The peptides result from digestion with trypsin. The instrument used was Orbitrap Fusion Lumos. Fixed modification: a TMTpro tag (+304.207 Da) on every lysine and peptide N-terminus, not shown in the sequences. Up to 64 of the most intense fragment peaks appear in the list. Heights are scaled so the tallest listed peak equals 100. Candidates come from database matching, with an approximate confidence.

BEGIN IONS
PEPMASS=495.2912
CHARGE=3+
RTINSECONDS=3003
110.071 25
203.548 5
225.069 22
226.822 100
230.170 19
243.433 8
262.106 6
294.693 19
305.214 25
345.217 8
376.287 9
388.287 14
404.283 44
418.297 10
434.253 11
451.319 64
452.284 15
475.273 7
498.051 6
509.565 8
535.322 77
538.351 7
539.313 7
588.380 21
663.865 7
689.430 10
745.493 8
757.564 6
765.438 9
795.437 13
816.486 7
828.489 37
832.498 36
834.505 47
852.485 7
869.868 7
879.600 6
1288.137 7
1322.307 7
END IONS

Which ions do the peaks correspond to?
- 451.319: y1
- 588.380: y2
- 294.693: y2++
- 689.430: y3
- 345.217: y3++
- 852.485: y4
- 475.273: y5++
- 404.283: b1
- 535.322: b2
- 795.437: b4
- 376.287: a1
- 110.071: immonium H
- 305.214: intact tag

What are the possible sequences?
VMPYTHK
Match probability: 99%
Lower-ranked matches: n/a

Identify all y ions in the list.
y1, y2, y3, y4 and y5.

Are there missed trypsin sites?
None were missed.

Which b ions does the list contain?
b1, b2 and b4.